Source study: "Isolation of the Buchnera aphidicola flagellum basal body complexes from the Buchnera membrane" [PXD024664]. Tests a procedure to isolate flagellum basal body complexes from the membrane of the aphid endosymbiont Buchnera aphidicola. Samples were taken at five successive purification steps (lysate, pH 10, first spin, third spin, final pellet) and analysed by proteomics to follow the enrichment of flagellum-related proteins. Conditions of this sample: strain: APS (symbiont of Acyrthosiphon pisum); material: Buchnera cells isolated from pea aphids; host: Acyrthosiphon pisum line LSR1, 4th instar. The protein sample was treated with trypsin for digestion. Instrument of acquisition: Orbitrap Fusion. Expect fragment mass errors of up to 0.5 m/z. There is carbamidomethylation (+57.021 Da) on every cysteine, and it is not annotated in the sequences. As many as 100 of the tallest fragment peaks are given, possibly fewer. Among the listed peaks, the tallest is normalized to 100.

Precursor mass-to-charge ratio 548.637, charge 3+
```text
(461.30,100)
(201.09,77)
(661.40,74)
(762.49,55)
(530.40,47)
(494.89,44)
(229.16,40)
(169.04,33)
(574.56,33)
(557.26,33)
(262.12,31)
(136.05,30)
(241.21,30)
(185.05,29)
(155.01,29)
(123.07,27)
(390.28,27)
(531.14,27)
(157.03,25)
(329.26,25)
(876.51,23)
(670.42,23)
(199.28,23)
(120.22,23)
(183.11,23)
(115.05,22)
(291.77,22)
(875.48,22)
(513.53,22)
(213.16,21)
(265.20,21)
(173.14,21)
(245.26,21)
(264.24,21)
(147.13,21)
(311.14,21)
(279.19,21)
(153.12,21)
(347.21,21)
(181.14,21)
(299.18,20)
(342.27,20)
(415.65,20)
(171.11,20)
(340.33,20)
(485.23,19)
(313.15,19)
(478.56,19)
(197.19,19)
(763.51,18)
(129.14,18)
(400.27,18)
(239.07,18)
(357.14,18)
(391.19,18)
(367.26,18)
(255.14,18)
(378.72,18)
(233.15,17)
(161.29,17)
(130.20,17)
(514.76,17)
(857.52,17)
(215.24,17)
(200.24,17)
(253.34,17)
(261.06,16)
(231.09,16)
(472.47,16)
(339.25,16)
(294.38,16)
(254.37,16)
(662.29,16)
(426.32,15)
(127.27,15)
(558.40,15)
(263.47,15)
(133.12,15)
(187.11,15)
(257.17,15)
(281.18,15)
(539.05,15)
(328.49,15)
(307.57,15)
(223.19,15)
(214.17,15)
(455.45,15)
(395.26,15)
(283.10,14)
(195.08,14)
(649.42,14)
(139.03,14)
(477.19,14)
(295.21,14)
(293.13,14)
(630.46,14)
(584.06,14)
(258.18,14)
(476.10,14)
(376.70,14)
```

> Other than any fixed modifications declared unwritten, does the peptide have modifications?
No, nothing to report.

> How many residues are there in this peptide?
15 residues.

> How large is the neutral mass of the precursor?
1642.889 Da; that is (m/z − 1.00728) times 3.

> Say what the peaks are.
  461.30 y4
  201.09 a2
  661.40 y6
  762.49 y7
  229.16 b2
  574.56 y5
  557.26 b5
  262.12 y2
  390.28 y3
  329.26 a3
  670.42 b6
  875.48 y8
  763.51 y7 isotope
  357.14 b3
  339.25 b3-18
  662.29 y6 isotope
  558.40 b5 isotope

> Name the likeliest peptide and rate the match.
1) DLQEALVLTSLAQSR 99%

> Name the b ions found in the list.
b2, b3, b5 and b6.

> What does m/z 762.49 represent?
The ion at m/z 762.49 is y7, corresponding to the last 7 residues (TSLAQSR), charge 1+.